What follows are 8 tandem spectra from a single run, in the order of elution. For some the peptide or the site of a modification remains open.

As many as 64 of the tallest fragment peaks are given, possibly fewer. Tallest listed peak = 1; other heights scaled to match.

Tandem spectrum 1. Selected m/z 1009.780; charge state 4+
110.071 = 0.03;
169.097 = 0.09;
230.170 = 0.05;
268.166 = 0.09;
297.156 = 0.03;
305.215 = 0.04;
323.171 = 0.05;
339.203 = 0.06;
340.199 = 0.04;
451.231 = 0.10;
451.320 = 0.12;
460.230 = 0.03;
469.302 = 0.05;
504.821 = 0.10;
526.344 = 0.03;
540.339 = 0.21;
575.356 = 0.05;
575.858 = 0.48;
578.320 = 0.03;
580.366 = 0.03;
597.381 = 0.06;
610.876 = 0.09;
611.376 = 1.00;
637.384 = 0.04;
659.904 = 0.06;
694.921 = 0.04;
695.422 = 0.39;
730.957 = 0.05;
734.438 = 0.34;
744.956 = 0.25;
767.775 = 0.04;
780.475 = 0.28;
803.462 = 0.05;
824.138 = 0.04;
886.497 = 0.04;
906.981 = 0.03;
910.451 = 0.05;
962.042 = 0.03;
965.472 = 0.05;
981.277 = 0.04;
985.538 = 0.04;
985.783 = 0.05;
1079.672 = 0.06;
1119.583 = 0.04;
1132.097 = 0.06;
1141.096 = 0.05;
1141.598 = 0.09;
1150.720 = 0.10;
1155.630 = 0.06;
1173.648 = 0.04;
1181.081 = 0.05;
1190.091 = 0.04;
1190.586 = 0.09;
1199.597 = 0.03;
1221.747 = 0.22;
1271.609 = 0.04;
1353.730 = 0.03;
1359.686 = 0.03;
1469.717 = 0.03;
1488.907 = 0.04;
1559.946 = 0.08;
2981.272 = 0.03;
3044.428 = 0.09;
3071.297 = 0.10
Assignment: (+304.21)-K(+304.21)AEAAAAPAVAPGPAQPGHVS(+79.97)PTPATTS(+79.97)PGEK(+304.21) (confidence 0.90); (+304.21)-K(+304.21)AEAAAAPAVAPGPAQPGHVSPT(+79.97)PATTS(+79.97)PGEK(+304.21) (confidence 0.05)
Cleavages seen: 15 of 31; Organism: Mus musculus; Order not fixed by the main ion series: K1-E3, P12-H19, V20-S21, P22-S28
Explained peaks (best match): 110.07 immonium H | 169.10 internal AP | 268.17 internal PAV | 297.16 internal PAQ | 305.22 intact tag | 323.17 internal APGP | 339.20 internal APAV | 451.23 internal PGPAQ | 451.32 y1 | 469.30 b3^2+ | 504.82 b4^2+ | 540.34 b5^2+ | 575.86 b6^2+ | 580.37 y2 | 611.38 b7^2+ | 637.38 y3 | 659.90 b8^2+ | 695.42 b9^2+ | 734.44 y4 | 744.96 b10^2+ | 767.78 b19^3+ | 780.48 b11^2+ | 803.46 y5-H3PO4 | 1079.67 b5 | 1173.65 y9-H3PO4 | 1190.09 y21-H3PO4^2+ | 1190.59 y21-H3PO4^2+ isotope | 1221.75 b7 | 1469.72 y11 | 1488.91 b10 | 1559.95 b11

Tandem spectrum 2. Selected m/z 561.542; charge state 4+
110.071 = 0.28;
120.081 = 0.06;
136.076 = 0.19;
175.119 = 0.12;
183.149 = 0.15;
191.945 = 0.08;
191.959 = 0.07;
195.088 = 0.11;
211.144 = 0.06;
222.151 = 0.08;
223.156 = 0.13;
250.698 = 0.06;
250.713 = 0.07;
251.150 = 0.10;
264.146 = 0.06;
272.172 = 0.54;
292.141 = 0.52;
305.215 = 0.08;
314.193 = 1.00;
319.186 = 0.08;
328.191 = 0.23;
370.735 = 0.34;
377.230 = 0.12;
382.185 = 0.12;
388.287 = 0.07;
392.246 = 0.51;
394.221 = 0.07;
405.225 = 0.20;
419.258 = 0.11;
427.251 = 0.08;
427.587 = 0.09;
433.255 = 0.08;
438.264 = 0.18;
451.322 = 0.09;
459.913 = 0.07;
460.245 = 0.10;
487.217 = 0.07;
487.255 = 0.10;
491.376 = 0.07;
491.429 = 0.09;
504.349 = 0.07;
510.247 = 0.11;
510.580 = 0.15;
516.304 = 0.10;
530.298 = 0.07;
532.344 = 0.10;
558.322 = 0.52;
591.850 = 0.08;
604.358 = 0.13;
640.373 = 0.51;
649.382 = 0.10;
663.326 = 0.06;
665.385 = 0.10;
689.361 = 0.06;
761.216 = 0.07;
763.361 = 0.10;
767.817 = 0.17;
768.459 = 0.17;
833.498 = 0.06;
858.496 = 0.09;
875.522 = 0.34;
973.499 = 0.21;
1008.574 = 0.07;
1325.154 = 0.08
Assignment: (+304.21)-SPS(+79.97)PLPGHIPIPARS(+79.97)PR (confidence 0.98)
Cleavages seen: 6 of 16; Organism: Mus musculus; Order not fixed by the main ion series: P2-L5, P6-I9, P10-I11, P12-S15
Explained peaks: 110.07 immonium H | 175.12 y1 | 183.15 internal PL-CO | 195.09 internal GH | 211.14 internal PL | 223.16 internal HI-CO | 251.15 internal HI | 272.17 y2 | 292.14 internal PGH | 305.22 intact tag | 382.19 y6^2+ | 392.25 b1 | 405.23 internal LPGH | 438.26 y8-H3PO4^2+ | 459.91 y12^3+ | 460.25 y12^3+ isotope | 487.26 y8^2+ | 530.30 b8-H3PO4^2+ | 558.32 b3-H3PO4 | 591.85 y11-H3PO4^2+ | 640.37 y12-H3PO4^2+ | 665.39 y6-H3PO4 | 689.36 y12^2+ | 763.36 y6 | 768.46 b5-H3PO4 | 875.52 y8-H3PO4 | 973.50 y8

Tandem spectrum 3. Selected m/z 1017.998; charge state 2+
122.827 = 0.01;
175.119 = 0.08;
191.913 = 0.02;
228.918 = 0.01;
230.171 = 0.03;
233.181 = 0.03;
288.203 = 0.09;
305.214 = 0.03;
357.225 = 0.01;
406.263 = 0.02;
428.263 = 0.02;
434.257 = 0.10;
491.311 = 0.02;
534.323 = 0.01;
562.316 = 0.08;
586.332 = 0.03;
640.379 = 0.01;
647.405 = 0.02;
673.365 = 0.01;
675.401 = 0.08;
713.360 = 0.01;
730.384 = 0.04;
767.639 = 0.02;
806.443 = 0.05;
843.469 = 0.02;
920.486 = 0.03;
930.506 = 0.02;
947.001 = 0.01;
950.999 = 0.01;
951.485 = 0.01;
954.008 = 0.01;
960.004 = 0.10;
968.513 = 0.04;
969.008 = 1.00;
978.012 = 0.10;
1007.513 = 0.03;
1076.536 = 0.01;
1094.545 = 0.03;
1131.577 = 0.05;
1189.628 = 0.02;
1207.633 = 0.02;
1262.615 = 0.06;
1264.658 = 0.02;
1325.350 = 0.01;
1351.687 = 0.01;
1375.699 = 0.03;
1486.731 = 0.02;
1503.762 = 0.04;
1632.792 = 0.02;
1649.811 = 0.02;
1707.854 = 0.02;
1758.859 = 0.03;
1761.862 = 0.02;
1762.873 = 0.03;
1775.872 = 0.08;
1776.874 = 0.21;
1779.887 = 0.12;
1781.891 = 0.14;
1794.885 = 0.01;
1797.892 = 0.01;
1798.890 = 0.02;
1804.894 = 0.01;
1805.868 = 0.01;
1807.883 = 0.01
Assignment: (+304.21)-EQLMNSSLGSGTAS(+79.97)LR (confidence 0.98)
Cleavages seen: 12 of 15; Organism: Mus musculus; Order not fixed by the main ion series: G11-S14
Explained peaks: 175.12 y1 | 288.20 y2 | 305.21 intact tag | 357.23 y3-H3PO4 | 406.26 a1 | 428.26 y4-H3PO4 | 434.26 b1 | 534.32 a2 | 562.32 b2 | 586.33 y6-H3PO4 | 647.41 a3 | 673.37 y7-H3PO4 | 675.40 b3 | 730.38 y8-H3PO4 | 806.44 b4 | 843.47 y9-H3PO4 | 920.49 b5 | 930.51 y10-H3PO4 | 969.01 precursor-H3PO4^2+ | 1007.51 b6 | 1076.54 b7-H2O | 1094.55 b7 | 1131.58 y12-H3PO4 | 1189.63 b8-H2O | 1207.63 b8 | 1262.62 y13-H3PO4 | 1264.66 b9 | 1351.69 b10 | 1375.70 y14-H3PO4 | 1503.76 y15-H3PO4 | 1649.81 b14-H3PO4

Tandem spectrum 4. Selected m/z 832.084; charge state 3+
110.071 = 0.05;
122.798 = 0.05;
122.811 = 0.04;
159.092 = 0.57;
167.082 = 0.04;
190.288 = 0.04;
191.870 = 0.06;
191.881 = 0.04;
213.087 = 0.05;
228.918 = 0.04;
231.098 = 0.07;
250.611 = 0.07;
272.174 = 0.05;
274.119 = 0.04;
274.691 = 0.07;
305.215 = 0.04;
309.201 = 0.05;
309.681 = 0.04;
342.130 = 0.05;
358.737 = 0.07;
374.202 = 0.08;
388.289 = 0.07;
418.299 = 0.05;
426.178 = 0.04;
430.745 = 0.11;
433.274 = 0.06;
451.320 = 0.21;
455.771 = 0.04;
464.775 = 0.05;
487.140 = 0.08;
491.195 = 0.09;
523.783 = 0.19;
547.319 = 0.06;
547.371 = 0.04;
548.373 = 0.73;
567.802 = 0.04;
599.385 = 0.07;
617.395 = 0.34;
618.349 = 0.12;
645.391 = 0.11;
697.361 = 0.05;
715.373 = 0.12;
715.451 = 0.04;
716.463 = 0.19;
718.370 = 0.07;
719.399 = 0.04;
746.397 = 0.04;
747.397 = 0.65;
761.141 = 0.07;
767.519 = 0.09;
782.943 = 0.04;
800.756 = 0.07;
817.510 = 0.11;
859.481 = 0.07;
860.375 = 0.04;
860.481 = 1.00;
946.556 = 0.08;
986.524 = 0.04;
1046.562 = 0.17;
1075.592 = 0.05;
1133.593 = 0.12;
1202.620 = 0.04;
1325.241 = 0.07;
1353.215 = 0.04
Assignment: (+304.21)-QNAEIWSSTEETVS(+79.97)PK(+304.21) (confidence 0.99)
Cleavages seen: 10 of 15; Organism: Mus musculus; Order not fixed by the main ion series: S8-V13
Explained peaks: 159.09 immonium W | 213.09 internal TE-H2O | 231.10 internal TE | 274.12 internal WS | 274.69 y2^2+ | 305.22 intact tag | 309.20 y3-H3PO4^2+ | 358.74 y4-H3PO4^2+ | 433.27 b1 | 451.32 y1 | 547.32 b2 | 548.37 y2 | 617.40 y3-H3PO4 | 618.35 b3 | 697.36 y3-H2O | 715.37 y3 | 716.46 y4-H3PO4 | 719.40 a4 | 747.40 b4 | 817.51 y5-H3PO4 | 860.48 b5 | 946.56 y6-H3PO4 | 1046.56 b6 | 1075.59 y7-H3PO4 | 1133.59 b7 | 1202.62 b8-H2O

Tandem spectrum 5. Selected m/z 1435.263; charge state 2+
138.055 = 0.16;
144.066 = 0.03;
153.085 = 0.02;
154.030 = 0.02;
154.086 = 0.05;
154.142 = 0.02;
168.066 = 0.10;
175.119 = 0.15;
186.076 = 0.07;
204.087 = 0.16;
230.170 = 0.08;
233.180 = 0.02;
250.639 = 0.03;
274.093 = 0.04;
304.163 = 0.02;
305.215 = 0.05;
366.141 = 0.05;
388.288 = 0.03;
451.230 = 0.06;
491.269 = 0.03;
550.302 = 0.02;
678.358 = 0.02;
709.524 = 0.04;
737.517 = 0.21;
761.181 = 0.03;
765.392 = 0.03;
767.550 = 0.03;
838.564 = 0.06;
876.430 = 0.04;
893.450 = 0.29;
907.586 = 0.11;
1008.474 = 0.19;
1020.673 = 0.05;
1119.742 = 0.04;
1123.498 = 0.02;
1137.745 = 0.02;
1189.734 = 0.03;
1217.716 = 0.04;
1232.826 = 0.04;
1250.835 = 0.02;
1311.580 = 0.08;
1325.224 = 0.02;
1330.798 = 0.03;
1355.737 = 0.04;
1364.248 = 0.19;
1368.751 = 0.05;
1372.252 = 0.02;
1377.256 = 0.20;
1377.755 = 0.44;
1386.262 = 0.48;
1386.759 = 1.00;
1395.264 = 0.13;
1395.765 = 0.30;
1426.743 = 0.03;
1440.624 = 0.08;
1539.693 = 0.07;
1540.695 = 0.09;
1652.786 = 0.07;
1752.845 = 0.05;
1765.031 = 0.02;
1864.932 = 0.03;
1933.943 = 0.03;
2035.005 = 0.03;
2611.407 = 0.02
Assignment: (+304.21)-K(+304.21)TS(+79.97)LVIVESTDDQSQVFER (confidence 0.90)
Cleavages seen: 17 of 18; Organism: Mus musculus; Order not fixed by the main ion series: S9-T10
Explained peaks: 175.12 y1 | 304.16 y2 | 305.22 intact tag | 451.23 y3 | 550.30 y4 | 678.36 y5 | 709.52 a1 | 737.52 b1 | 765.39 y6 | 838.56 b2 | 876.43 y15^2+ | 893.45 y7 | 907.59 b3-H3PO4 | 1008.47 y8 | 1020.67 b4-H3PO4 | 1119.74 b5-H3PO4 | 1123.50 y9 | 1217.72 b5 | 1232.83 b6-H3PO4 | 1311.58 y11 | 1330.80 b6 | 1386.26 precursor-H3PO4^2+ | 1386.76 precursor-H3PO4^2+ isotope | 1426.74 precursor-NH3^2+ | 1440.62 y12 | 1539.69 y13 | 1540.70 y13 isotope | 1652.79 y14 | 1864.93 y16 | 1933.94 y17-H3PO4 | 2035.01 y18-H3PO4

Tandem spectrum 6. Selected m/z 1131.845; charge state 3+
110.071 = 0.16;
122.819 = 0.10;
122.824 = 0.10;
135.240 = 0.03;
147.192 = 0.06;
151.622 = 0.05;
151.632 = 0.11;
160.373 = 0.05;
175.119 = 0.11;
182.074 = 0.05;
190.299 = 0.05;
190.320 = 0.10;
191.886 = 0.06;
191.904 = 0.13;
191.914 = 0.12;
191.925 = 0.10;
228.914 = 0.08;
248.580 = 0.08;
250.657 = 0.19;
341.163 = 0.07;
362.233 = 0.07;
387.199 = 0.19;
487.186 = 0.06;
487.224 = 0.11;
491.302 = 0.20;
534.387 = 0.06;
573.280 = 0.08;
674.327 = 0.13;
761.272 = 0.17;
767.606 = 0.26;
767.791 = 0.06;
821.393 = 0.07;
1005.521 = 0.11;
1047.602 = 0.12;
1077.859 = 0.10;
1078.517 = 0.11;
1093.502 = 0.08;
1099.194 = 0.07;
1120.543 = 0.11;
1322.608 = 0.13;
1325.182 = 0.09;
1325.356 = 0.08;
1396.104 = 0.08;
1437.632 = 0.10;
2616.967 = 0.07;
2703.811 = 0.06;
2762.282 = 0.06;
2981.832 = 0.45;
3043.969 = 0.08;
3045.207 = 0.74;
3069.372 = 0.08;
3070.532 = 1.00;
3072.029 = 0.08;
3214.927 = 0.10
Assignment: (+304.21)-GPTLSSSLM(+15.99)HS(+79.97)ESELDSDDAIFTWPDR (confidence 0.35); (+304.21)-GPTLSSSLM(+15.99)HSES(+79.97)ELDSDDAIFTWPDR (confidence 0.25); (+304.21)-GPTLS(+79.97)SSLM(+15.99)HSESELDSDDAIFTWPDR (confidence 0.10); (+304.21)-GPTLSS(+79.97)SLM(+15.99)HSESELDSDDAIFTWPDR (confidence 0.05)
Explained peaks (best match): 110.07 immonium H | 175.12 y1 | 362.23 b1 | 387.20 y3 | 573.28 y4 | 674.33 y5 | 821.39 y6 | 1005.52 y8 | 1047.60 b8 | 1099.19 precursor-H3PO4^3+ | 1120.54 y9 | 1322.61 y11 | 1437.63 y12

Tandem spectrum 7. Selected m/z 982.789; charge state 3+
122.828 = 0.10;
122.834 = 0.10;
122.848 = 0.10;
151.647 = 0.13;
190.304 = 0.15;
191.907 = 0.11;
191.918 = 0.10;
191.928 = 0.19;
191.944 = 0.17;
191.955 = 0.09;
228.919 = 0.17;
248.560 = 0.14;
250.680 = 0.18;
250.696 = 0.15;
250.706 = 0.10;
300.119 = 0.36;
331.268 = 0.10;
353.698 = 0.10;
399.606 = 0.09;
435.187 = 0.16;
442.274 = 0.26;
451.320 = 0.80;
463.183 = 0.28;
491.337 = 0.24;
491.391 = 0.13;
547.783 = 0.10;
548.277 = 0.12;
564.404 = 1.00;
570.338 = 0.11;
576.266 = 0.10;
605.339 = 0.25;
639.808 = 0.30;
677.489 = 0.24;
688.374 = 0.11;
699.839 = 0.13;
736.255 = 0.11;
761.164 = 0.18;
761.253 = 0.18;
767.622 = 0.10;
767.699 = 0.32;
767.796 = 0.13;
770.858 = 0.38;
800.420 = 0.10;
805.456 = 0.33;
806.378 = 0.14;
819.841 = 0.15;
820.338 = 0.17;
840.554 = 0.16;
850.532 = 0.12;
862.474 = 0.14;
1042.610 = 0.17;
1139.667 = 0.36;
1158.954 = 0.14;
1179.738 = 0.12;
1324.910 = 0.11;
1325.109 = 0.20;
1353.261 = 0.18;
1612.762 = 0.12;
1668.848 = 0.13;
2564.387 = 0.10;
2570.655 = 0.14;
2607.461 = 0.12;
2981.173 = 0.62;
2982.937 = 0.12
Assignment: (+304.21)-HYTVGS(+79.97)YDS(+79.97)FDAPSDYIIK(+304.21) (confidence 0.75); (+304.21)-HYTVGSY(+79.97)DS(+79.97)FDAPSDYIIK(+304.21) (confidence 0.15); (+304.21)-HYTVGS(+79.97)Y(+79.97)DSFDAPSDYIIK(+304.21) (confidence 0.10)
Organism: Mus musculus
Explained peaks (best match): 300.12 internal PSD | 353.70 b3^2+ | 442.27 b1 | 451.32 y1 | 463.18 internal PSDY | 547.78 b7-H3PO4^2+ | 564.40 y2 | 570.34 y7^2+ | 576.27 internal PSDYI | 605.34 b2 | 677.49 y3 | 688.37 b3-H2O | 805.46 b4 | 819.84 b11-H3PO4^2+ | 820.34 b11-H3PO4^2+ isotope | 840.55 y4 | 862.47 b5 | 1042.61 y6 | 1139.67 y7

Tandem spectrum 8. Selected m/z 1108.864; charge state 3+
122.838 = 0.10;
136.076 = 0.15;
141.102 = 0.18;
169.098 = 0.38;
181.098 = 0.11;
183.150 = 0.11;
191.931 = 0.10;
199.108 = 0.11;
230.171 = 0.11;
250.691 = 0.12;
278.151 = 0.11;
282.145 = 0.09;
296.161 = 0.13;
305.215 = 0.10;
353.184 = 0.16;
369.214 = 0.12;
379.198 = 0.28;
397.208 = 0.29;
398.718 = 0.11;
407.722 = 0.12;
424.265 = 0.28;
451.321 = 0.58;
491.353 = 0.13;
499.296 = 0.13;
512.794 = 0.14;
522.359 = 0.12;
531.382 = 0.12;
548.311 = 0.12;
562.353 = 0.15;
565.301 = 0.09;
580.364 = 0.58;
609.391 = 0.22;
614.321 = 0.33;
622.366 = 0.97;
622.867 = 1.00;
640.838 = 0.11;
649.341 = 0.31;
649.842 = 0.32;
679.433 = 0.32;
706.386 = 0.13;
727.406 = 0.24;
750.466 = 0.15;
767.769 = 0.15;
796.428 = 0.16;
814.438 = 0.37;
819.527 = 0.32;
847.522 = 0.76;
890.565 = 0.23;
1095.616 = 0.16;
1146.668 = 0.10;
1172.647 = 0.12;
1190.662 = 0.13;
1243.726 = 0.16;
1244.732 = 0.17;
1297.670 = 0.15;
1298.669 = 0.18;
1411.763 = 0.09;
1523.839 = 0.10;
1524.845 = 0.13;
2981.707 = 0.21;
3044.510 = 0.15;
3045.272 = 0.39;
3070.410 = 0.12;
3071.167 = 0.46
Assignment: (+304.21)-LILT(+79.97)DNGSAPTFC(+57.02)SDDEDVAPLSAK(+304.21) (confidence 0.60); (+304.21)-LILTDNGS(+79.97)APTFC(+57.02)SDDEDVAPLSAK(+304.21) (confidence 0.15); (+304.21)-LILTDNGSAPTFC(+57.02)S(+79.97)DDEDVAPLSAK(+304.21) (confidence 0.10); (+304.21)-LILTDNGSAPT(+79.97)FC(+57.02)SDDEDVAPLSAK(+304.21) (confidence 0.05)
Organism: Mus musculus
Explained peaks (best match): 305.22 intact tag | 451.32 y1 | 522.36 y2 | 531.38 b2 | 609.39 y3 | 819.53 y5 | 890.57 y6

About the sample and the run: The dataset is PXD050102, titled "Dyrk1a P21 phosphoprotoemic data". Species of origin: Mus musculus. Sample conditions: material: whole brain; time: postnatal day 21; extract: phosphopeptide immunoaffinity enrichment. Protein cleavage by trypsin. Setup: Orbitrap Fusion, HCD.